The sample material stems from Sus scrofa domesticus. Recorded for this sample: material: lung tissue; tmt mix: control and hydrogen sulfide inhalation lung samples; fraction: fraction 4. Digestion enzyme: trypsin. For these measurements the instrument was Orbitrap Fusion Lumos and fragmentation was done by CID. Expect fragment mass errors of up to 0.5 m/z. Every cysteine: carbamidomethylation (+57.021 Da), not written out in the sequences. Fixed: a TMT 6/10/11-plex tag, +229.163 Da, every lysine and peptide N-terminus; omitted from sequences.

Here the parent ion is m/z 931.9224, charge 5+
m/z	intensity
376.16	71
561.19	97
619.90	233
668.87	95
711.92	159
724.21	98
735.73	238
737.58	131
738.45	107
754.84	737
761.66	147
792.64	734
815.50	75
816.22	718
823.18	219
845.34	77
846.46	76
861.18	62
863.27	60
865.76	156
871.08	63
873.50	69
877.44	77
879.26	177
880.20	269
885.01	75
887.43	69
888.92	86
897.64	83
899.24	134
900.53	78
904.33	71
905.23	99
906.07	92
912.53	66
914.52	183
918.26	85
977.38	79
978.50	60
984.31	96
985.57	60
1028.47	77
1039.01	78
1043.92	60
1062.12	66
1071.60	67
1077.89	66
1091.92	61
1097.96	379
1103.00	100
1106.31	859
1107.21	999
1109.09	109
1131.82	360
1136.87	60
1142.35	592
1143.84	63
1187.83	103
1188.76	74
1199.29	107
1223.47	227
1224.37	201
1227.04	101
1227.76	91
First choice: DKEADAVTLDAGLVFEAGLAPYNLKPVVAEFYGQK (high, 90%)
PTMs: only the fixed ones
Monoisotopic mass: 4654.5710 Da
Precursor mass error: +1.0 ppm
Share of listed intensity explained: 17%
Residues whose order the peaks leave open: D1-G12, L13-F15, E16-A17, G18-A20, P21-F31, G33-Q34
Matched peaks:
y1: 376.16
y3: 561.19
y4: 724.21
b12(2+): 823.18
y20(3+): 885.01
b17(2+): 1103.00
y15(2+): 1106.31
b19(2+) or b7: 1187.83
b20(2+): 1223.47
y18(2+): 1227.04